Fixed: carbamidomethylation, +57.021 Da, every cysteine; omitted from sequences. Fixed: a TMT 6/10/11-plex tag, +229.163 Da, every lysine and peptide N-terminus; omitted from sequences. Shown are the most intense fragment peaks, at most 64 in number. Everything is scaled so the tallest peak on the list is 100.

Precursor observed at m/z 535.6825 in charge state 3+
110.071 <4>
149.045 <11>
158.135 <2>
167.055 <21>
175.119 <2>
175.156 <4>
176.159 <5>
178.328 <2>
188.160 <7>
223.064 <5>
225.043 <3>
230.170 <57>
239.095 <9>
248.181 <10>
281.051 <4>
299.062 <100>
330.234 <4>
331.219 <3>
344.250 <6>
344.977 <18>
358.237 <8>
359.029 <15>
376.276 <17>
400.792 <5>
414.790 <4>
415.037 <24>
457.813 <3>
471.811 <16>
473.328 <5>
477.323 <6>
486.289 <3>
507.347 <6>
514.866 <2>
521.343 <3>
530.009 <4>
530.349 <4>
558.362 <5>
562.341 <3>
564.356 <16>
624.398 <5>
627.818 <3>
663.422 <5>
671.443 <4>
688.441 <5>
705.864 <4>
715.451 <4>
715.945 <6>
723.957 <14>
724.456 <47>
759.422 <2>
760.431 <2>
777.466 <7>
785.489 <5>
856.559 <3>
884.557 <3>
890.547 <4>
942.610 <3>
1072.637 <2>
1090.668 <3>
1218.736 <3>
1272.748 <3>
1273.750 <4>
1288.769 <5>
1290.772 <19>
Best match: QKLNVSTK (0.99)
Monoisotopic mass: 1604.0230 Da
Mass error: +1.7 ppm
Bonds covered: 7 of 7
Organism: Homo sapiens
Residues the ladder does not order: none
Matched peaks: {"y1": 376.276, "y2": 477.323, "y3": 564.356, "y4": 663.422, "y5": 777.466, "y6": 890.547, "y7 2+": 624.398, "b3 2+": 414.790, "b4": 942.610, "b4 2+": 471.811, "b5 2+": 521.343, "y5-NH3": 760.431, "a1": 330.234, "parent-NH3 3+": 530.009, "tag ion": 230.170}

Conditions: Sample species: Homo sapiens. Experimental condition: material: lower extremity artery. Digestion was done with trypsin. MS/MS on TripleTOF 5600, fragmentation by HCD.